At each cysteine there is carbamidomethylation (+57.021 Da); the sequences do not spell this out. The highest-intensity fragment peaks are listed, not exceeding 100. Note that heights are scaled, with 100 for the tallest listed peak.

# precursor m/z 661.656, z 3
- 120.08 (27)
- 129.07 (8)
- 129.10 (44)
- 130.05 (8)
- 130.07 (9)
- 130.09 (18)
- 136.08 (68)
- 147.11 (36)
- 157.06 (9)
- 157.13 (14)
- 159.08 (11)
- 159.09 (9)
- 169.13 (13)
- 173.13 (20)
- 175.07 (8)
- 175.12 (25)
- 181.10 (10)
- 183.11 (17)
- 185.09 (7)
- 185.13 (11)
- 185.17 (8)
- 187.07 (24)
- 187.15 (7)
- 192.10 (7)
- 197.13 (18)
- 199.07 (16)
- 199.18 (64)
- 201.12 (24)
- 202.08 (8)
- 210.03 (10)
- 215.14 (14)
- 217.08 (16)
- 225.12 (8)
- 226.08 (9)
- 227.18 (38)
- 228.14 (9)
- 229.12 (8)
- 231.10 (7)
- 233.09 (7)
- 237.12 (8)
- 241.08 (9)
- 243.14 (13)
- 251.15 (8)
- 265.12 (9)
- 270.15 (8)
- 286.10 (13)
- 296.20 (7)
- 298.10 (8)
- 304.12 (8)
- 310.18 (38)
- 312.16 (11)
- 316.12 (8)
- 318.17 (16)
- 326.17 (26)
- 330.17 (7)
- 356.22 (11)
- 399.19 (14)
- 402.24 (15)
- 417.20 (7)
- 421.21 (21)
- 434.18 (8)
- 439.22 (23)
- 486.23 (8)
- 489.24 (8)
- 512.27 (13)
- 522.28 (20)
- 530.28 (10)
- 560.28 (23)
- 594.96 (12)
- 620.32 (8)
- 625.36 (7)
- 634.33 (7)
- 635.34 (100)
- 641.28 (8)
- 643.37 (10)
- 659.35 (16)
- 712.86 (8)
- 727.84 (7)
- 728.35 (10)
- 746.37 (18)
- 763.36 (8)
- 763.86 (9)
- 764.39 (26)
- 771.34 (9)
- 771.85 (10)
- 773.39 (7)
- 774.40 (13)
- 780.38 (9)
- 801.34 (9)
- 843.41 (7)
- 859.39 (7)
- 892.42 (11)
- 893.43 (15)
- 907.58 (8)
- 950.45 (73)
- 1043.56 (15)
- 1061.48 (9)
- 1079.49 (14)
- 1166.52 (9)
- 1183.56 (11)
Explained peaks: y1-H2O+ 129.10, y1-NH3+ 130.09, Y immonium 136.08, y1+ 147.11, int(SS-H2O) 157.06, int(EG-CO) 159.08, int(PV-CO) 169.13, int(SL-CO) 173.13, int(SS) 175.07, int(SL-H2O) 183.11, int(EG) 187.07, int(PV) 197.13, int(ES-H2O) 199.07, a2+ 199.18, int(SL) 201.12, int(LE-CO) 215.14, int(ES) 217.08, int(LE-H2O) 225.12, b2+ 227.18, int(VE) 229.12, int(LE) 243.14, int(ESS-H2O) 286.10, int(EGE-H2O) 298.10, int(ESS) 304.12, y2+ 310.18, int(LES-H2O) 312.16, int(EGE) 316.12, y5++ 318.17, int(EPV) 326.17, int(LES) 330.17, b3+ 356.22, int(LESS) 417.20, y3-H2O+ 421.21, y3+ 439.22, int(PVEY) 489.24, b5-H2O+ 512.27, b5+ 530.28, b6-H2O+ 625.36, y5+ 635.34, b6+ 643.37, y6-H2O+ 746.37, y6+ 764.39, y7+ 893.43, y8+ 950.45, y9-H2O+ 1061.48, y9+ 1079.49, y10+ 1166.52
Top hit: LLESSLSSSEGEEPVEYK, probability 99%
PTMs: none | Calculated monoisotopic mass: 1981.9368 Da | Bonds covered: 13 of 17 | Organism: Homo sapiens | Neutral mass: 1981.946 Da | Residues the ladder does not order: P14-V15

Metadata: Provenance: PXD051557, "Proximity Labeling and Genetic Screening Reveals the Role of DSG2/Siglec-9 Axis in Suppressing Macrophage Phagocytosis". This sample is of Homo sapiens origin. Sample conditions: strain: A375 melanoma cell line; material: cells; extract: streptavidin enrichment of biotinylated proteins. Digestion of the proteins employed trypsin. The peptide ions were fragmented by HCD; the mass spectrometer was Q Exactive.